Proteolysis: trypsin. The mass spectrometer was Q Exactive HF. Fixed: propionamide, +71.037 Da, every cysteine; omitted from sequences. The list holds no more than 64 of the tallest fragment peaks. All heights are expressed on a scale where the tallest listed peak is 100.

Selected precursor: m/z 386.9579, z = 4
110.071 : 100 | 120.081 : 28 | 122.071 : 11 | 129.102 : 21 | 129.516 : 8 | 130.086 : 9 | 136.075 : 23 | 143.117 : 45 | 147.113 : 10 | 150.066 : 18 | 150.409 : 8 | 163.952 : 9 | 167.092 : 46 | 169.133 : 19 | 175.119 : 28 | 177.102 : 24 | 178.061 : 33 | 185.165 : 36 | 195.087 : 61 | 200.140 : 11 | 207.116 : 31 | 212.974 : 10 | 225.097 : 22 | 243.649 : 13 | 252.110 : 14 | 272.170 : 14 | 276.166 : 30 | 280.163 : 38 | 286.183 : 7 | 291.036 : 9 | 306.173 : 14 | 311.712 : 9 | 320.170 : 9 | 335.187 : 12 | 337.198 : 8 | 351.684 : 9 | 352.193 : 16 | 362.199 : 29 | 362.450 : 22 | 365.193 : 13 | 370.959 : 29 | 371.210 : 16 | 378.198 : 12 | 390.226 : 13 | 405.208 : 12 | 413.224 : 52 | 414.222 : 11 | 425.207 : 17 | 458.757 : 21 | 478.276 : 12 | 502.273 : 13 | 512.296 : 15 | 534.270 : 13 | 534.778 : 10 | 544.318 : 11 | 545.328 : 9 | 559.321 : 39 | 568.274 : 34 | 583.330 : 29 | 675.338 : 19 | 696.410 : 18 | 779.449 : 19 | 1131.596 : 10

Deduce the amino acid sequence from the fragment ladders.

Given a precursor m/z of 386.9579 and a charge of 4+, the neutral mass equals 1543.802 Da.

y ladder from the C-terminus, baseline water + proton = 19.018:
y1 175.119: +156.101 = R
y2 276.166: +101.047 = T
y3 413.224: +137.058 = H
y4 512.296: +99.072 = V
y5 583.330: +71.034 = A
y6 696.410: +113.080 = L/I
Remainder from the last y ion to MH+: 848.40 = a gap (residues unknown)

The b series goes from the N-terminus, and its starting value is a proton (1.007):
b2 195.087: +194.080 = a gap that may be G + H (this step gives no order)
b3 252.110: +57.023 = G
b4 365.193: +113.083 = L/I
b5 478.276: +113.083 = L/I

Joining the ladders at b 478.276 and y 696.410: 371.13 = a gap (residues unknown)

Combined: <194.080>GLL<371.13>LAVHTR. These steps give only the mass of each gap. Each L may be isoleucine.

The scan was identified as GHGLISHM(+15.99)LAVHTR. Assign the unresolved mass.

194.080 Da is GH, whose residues add up to 194.080.
371.13 Da is SHM(+15.99), whose residues add up to 371.126.
Total: 1543.804 Da calculated, 1543.802 Da from the precursor.

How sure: 99%
Fragment ions: immonium H = 110.071, a2+ = 167.092, y1+ = 175.119, b2+ = 195.087, y3++ = 207.116, b3+ = 252.110, y2+ = 276.166, a4+ = 337.198, b7++ = 351.684, b4+ = 365.193, prec-CH4SO++++ = 370.959, prec-CH4SO++++ iso1 = 371.210, b11+++ = 378.198, y3+ = 413.224, b8++ = 425.207, b5+ = 478.276, y9-CH4SO++ = 502.273, y4+ = 512.296, y9++ = 534.270, y5+ = 583.330, y6+ = 696.410, y7-CH4SO+ = 779.449